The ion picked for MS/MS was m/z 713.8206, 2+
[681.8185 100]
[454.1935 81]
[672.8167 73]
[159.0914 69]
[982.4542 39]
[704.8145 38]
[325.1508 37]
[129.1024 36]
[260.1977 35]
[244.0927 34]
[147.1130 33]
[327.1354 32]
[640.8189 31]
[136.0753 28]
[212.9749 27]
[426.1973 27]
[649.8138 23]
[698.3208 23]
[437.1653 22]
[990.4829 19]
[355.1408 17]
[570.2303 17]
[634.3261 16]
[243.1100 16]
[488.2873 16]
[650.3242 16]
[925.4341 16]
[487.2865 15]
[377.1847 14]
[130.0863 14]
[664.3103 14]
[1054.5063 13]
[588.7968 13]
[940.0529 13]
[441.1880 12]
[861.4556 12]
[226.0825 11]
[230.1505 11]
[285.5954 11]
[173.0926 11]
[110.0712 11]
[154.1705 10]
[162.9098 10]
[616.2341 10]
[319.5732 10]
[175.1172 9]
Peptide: EGWENLKEM(ox)M(ox)K - secure
Mods: oxidation on M9 and oxidation on M10
Formula: C60H95N15O21S2
Precursor error: -0.1 ppm
Share of listed intensity explained: 40%
From protein: medium-chain acyl-CoA ligase (ACSM3, F1MES1)
Organism: Bos taurus
Precursor neutral mass: 1425.627 Da
Stretches of unproven order: E1-W3
Assigned peaks:
[681.8185 100] prec-64^2+
[454.1935 81] n/a
[672.8167 73] n/a
[159.0914 69] immonium W
[982.4542 39] n/a
[704.8145 38] prec-18^2+
[325.1508 37] n/a
[129.1024 36] y(1)-18
[260.1977 35] n/a
[244.0927 34] n/a
[147.1130 33] y(1)
[327.1354 32] n/a
[640.8189 31] n/a
[136.0753 28] n/a
[212.9749 27] n/a
[426.1973 27] n/a
[649.8138 23] n/a
[698.3208 23] y(5)
[437.1653 22] n/a
[990.4829 19] n/a
[355.1408 17] b(3)-18
[570.2303 17] y(4)
[634.3261 16] y(5)-64
[243.1100 16] n/a
[488.2873 16] n/a
[650.3242 16] n/a
[925.4341 16] y(7)
[487.2865 15] n/a
[377.1847 14] y(3)-64
[130.0863 14] y(1)-17
[664.3103 14] n/a
[1054.5063 13] y(8)
[588.7968 13] n/a
[940.0529 13] n/a
[441.1880 12] y(3)
[861.4556 12] y(7)-64
[226.0825 11] n/a
[230.1505 11] y(2)-64
[285.5954 11] n/a
[173.0926 11] n/a
[110.0712 11] n/a
[154.1705 10] n/a
[162.9098 10] n/a
[616.2341 10] b(5)
[319.5732 10] n/a
[175.1172 9] n/a

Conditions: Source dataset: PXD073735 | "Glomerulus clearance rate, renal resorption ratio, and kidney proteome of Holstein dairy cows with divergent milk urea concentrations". The sample originates from Bos taurus. Sample conditions: strain: German Holstein; material: kidney cortex and medulla; medium: total mixed ration, 15% crude protein. Digestion of the proteins employed trypsin. MS/MS acquired on Q Exactive HF.